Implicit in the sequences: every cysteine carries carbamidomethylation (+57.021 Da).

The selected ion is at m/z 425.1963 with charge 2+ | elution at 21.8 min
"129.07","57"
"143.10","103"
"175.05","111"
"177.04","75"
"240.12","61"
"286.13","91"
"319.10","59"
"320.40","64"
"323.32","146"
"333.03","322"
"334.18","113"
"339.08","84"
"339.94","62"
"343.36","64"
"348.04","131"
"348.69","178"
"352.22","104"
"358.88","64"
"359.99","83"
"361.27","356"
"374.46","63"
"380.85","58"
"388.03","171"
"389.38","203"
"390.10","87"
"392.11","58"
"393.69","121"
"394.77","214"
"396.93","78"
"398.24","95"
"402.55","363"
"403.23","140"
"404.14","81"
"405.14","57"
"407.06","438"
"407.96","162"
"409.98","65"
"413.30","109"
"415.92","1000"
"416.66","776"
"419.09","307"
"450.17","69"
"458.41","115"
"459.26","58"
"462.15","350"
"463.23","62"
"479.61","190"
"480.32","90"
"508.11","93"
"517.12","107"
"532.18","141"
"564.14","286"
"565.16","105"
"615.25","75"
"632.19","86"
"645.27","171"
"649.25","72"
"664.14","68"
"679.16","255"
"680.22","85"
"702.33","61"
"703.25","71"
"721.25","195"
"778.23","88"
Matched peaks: [(129.07, "b2"), (175.05, "y1"), (333.03, "y3"), (361.27, "y6^2"), (388.03, "b4"), (415.92, "parent-18^2"), (462.15, "y4"), (463.23, "y4 isotope"), (517.12, "b5"), (664.14, "y5"), (703.25, "y6-18"), (721.25, "y6"), (778.23, "y7")]
Best candidate: AGGW[+15.9949]EGTR
Posterior probability: 90%
Not ruled out: n/a
Molecular formula: C35H52N12O13
Calculated monoisotopic mass: 848.3777 Da
Matched intensity: 30%
From protein: Flavohemoprotein (hmp, Q7ABK6)
Protein positions: 146-153
Taxon: Escherichia coli
Measured neutral mass: 848.378 Da

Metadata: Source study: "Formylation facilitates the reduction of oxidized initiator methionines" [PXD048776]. The material is from Escherichia coli. Experimental condition: method: C18 nanoLC, Orbitrap Fusion Lumos, positive mode, DDA CID. The protease here was trypsin. Fragmentation method: CID. Low-resolution MS/MS; allow 0.5 m/z on fragment masses.